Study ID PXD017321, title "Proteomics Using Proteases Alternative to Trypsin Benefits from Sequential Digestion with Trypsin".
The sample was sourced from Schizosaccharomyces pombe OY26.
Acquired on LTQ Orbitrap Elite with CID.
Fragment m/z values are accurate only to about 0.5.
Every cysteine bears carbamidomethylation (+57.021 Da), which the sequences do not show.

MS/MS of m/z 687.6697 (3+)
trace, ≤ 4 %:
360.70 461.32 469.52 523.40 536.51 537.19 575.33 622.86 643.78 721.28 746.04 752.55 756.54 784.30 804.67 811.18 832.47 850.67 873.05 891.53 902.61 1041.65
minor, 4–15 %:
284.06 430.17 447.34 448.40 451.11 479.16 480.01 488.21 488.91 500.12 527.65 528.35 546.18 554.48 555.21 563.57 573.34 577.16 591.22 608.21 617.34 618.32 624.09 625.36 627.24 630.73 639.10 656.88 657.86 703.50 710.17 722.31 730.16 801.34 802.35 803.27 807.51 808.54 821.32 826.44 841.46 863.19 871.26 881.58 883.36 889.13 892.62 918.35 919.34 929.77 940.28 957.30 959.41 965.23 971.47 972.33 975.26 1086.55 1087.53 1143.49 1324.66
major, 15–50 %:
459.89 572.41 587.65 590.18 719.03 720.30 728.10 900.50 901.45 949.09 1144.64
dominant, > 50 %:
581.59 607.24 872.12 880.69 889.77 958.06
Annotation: 284.06 [b3]; 430.17 [y4-NH3]; 447.34 [y4]; 459.89 [y8++]; 488.21 [y9++]; 528.35 [b5]; 572.41 [b12++ or y11-H2O++]; 581.59 [y11++]; 590.18 [y5-NH3]; 591.22 [y5-NH3 isotope]; 607.24 [y5]; 608.21 [y5 isotope]; 630.73 [y12++]; 719.03 [b15-H2O++]; 720.30 [y6]; 721.28 [y6 isotope]; 728.10 [b15++]; 801.34 [b8]; 821.32 [y7]; 872.12 [b17++]; 889.77 [y17++]; 900.50 [b9 or b18++]; 918.35 [y8]; 919.34 [y8 isotope]; 957.30 [b19++ or y9-H2O]; 971.47 [b10]; 1086.55 [b11]; 1087.53 [b11 isotope]; 1143.49 [b12 or y11-H2O]
Best match: LGIPFSDAVADGPTICKGNE
Chance of being right: 0.99
Next best: none close
Chemical formula: C89H141N23O31S
Calculated mass: 2059.9885 Da
Precursor mass error: -0.6 ppm
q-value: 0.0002